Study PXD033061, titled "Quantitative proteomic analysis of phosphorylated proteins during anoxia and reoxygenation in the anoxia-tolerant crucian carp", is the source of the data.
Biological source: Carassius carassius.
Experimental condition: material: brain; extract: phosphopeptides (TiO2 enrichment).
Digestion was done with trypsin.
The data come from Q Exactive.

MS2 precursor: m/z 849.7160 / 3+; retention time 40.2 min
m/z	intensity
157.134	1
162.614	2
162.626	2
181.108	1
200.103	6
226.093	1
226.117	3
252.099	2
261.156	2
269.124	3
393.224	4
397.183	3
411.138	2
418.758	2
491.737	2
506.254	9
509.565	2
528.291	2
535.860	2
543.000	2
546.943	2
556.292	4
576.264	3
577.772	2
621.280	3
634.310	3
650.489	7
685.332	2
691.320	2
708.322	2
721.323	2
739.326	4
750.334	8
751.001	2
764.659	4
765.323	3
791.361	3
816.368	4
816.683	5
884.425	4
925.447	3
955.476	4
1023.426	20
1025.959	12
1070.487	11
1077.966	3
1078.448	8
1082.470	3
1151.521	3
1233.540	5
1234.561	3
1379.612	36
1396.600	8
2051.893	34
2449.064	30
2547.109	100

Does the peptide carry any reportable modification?
Modified: yes (deamidation on N18).

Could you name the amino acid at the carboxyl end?
Lysine, written K.

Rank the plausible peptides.
AIAHYEQAADYYKGEESN(deam)SSANK 98%

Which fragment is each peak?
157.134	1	a2
162.614	2	?
162.626	2	?
181.108	1	?
200.103	6	?
226.093	1	?
226.117	3	?
252.099	2	?
261.156	2	y2
269.124	3	?
393.224	4	b4
397.183	3	?
411.138	2	?
418.758	2	?
491.737	2	?
506.254	9	y5
509.565	2	?
528.291	2	a5
535.860	2	?
543.000	2	?
546.943	2	?
556.292	4	b5
576.264	3	y11(2+)
577.772	2	?
621.280	3	y6
634.310	3	?
650.489	7	?
685.332	2	b6
691.320	2	?
708.322	2	y7
721.323	2	?
739.326	4	y13(2+)
750.334	8	?
751.001	2	?
764.659	4	y20(3+)
765.323	3	?
791.361	3	b14(2+)
816.368	4	?
816.683	5	?
884.425	4	b8
925.447	3	?
955.476	4	b9
1023.426	20	y10
1025.959	12	?
1070.487	11	b10
1077.966	3	y19(2+)
1078.448	8	?
1082.470	3	?
1151.521	3	y11
1233.540	5	b11
1234.561	3	?
1379.612	36	b12-17
1396.600	8	b12
2051.893	34	?
2449.064	30	?
2547.109	100	?